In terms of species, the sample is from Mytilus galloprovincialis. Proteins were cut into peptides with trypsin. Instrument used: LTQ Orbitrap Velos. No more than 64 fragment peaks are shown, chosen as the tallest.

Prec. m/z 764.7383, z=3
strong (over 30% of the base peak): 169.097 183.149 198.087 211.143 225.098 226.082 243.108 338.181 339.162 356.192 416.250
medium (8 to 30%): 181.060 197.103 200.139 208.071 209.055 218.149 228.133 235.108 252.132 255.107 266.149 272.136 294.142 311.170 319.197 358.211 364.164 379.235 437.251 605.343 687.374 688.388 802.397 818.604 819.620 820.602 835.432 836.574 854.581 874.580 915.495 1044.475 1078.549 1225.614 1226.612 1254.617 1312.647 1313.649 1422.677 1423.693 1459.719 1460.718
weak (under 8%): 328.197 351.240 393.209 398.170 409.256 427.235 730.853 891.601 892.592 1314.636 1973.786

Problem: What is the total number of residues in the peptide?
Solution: It contains 20 residues.

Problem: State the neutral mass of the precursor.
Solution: Taking the proton mass 1.00728 off the m/z and then multiplying by 3 gives 2291.193 Da.

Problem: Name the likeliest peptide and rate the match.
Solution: QNLVPAPIFSFYLDRDPTAK, 0.99

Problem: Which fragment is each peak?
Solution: 169.097 -> int PA; 183.149 -> int PI-28; 200.139 -> y2-18; 211.143 -> int PI; 218.149 -> y2; 225.098 -> b2-18; 226.082 -> b2-17; 228.133 -> int NL; 235.108 -> int FS; 243.108 -> b2; 266.149 -> int PAP; 272.136 -> int DR; 319.197 -> y3; 328.197 -> a3; 338.181 -> b3-18; 339.162 -> b3-17; 356.192 -> b3; 358.211 -> int PIF; 379.235 -> int PAPI; 398.170 -> int SFY; 416.250 -> y4; 437.251 -> b4-18; 605.343 -> b6-18; 687.374 -> y6; 802.397 -> y7; 835.432 -> y14(2+); 915.495 -> y8; 1078.549 -> y9; 1225.614 -> y10; 1226.612 -> y10 M+1; 1312.647 -> y11; 1313.649 -> y11 M+1; 1459.719 -> y12; 1460.718 -> y12 M+1

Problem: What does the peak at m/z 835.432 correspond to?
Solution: Identity of m/z 835.432: y14(2+) - the last 14 residues (PIFSFYLDRDPTAK), charge 2+.

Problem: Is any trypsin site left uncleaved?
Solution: Missed after R15; count 1.